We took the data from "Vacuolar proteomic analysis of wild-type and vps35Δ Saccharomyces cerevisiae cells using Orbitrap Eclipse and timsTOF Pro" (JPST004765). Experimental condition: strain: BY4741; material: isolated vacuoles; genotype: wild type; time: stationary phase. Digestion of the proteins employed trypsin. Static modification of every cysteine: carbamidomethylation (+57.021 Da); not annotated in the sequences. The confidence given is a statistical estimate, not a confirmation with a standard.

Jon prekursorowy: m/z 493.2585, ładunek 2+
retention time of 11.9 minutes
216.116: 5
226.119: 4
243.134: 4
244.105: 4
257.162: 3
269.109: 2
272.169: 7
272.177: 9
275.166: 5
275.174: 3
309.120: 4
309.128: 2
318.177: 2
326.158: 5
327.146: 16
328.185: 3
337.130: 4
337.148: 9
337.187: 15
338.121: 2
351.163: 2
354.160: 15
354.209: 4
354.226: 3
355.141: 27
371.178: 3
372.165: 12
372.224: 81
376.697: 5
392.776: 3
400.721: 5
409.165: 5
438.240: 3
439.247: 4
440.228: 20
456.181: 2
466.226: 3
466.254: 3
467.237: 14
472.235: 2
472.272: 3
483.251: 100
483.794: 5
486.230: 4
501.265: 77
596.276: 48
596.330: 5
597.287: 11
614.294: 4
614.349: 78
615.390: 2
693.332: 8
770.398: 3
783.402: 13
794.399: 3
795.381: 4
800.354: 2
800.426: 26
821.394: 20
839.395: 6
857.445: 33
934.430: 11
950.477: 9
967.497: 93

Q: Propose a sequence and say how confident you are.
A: QGWIEPQK
Reliability: high, 99%

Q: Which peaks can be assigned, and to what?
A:
y4-18	483.251
y3	372.224
y5	614.349
y4	501.265
b5-18	596.276
y7	857.445
b3-17	355.141
y6	800.426
b7-18	821.394
b3-18	354.160
b4-18	467.237
y6-17	783.402
b3	372.165
b6-18	693.332
b7	839.395
y5-18	596.330
y6^2	400.721
int. GWIE	486.230
int. GW	244.105
b5	614.294
int. PQ	226.119
int. IE	243.134
y2-18	257.162
y2	275.174

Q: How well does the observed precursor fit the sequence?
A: Calculation gives m/z 493.2587, hence an error of -0.4 ppm.